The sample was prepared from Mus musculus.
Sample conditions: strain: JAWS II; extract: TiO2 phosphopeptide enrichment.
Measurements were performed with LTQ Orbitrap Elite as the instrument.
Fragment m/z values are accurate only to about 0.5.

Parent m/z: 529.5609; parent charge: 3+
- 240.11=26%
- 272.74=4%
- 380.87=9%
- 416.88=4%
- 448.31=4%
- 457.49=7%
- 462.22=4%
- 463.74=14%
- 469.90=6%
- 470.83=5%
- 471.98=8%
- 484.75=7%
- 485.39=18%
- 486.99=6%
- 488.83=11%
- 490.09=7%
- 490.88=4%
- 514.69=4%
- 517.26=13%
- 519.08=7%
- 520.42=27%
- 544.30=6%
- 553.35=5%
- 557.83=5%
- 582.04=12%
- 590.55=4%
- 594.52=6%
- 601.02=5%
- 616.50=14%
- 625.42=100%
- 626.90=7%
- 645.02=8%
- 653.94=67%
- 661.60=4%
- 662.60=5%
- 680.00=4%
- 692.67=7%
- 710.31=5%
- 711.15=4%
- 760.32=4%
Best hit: S(+79.97)LGSGESESESRPGK
Confidence: 98%
Could also be: none in contention
PTMs: phosphorylation on S1
Molecular formula: C59H100N19O30P
Theoretical neutral mass: 1585.6621 Da
Intensity explained: 55%
Backbone bonds with an ion: 8 of 14
Protein: Regulator of G-protein signaling 14 (Rgs14, P97492)
Species: Mus musculus
Residues the ladder does not order: S7-E8, S9-E10, S11-K15
Peak annotations:
* 240.11 = b3-98
* 380.87 = y7^2
* 488.83 = y9^2
* 544.30 = y5
* 553.35 = y10^2
* 582.04 = y11^2
* 616.50 = y12-18^2
* 625.42 = y12^2
* 653.94 = y13^2
* 710.31 = y14^2
* 760.32 = y7